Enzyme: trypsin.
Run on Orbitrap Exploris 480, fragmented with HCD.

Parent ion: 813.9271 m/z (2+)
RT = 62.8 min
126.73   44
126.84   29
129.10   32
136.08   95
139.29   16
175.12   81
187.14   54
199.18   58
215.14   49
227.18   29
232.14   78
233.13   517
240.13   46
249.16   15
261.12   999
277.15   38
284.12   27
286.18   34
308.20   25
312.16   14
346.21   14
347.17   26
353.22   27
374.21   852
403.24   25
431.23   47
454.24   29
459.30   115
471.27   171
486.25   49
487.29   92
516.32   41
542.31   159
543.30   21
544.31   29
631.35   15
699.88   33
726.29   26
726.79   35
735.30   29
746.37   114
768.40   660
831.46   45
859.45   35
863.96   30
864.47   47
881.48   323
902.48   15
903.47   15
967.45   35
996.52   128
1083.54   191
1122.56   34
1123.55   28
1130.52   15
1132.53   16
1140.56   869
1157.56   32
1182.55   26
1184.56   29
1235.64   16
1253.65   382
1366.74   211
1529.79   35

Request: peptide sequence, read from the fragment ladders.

With a charge of 2+, the precursor at m/z 813.9271 amounts to 1625.840 Da as a neutral molecule.

y ions, from the C-terminus, starting at water plus a proton (19.018):
y1 175.12: +156.10 = R
y 471.27: +296.15 = residues not identified by this step
y 542.31: +71.04 = A
y 768.40: +226.09 = a gap (could be E + P, in either order)
y 881.48: +113.08 = L/I
y 996.52: +115.04 = D
y 1083.54: +87.02 = S
y 1140.56: +57.02 = G
y 1366.74: +226.18 = a gap consistent with L/I + L/I
y 1529.79: +163.05 = Y
End of the y ladder to MH+: 97.06 = P

Start at 1.007 (a proton) and follow the b series from the N-terminus:
b2 261.12: +260.11 = a gap (could be L/I + M(+15.99), or P + Y, in either order)
b3 374.21: +113.09 = L/I
b4 487.29: +113.08 = L/I
b5 544.31: +57.02 = G
b6 631.35: +87.04 = S
b7 746.37: +115.02 = D
b8 859.45: +113.08 = L/I
b 1253.65: +394.20 = residues not identified by this step

Joining the ladders at b 1253.65 and y 471.27: 97.07 = P
Joining the ladders at b 1253.65 and y 175.12: 199.08 = a gap (could be A + Q, in either order)

These steps get as far as PYLLGSDL[226.09 Da]AP[199.08 Da]R, leaving the gaps open. Mass does not tell L from I, so L stands for either.

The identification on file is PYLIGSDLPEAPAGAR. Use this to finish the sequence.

226.09: PE, 226.095 by calculation
199.08: AGA, 199.096 by calculation
The peptide's calculated mass is 1625.841 Da.

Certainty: 99%
Annotation: b2 261.12; y12 1140.56; b3 374.21; y8 768.40; a2 233.13; b12 1253.65; y9 881.48; y14 1366.74; y11 1083.54; y5 471.27; y6 542.31; y10 996.52; a4 459.30; b7 746.37; imm Y 136.08; b4 487.29; y1 175.12; int(LI-CO) 199.18; int(APA) 240.13; a8 831.46; a5 516.32; int(YL) 277.15; b8 859.45; y15 1529.79; y12-H2O 1122.56; b5 544.31; int(LI) 227.18; y5-NH3 454.24; y12-NH3 1123.55; b12-H2O 1235.64; int(YL-CO) 249.16; b6 631.35; a3 346.21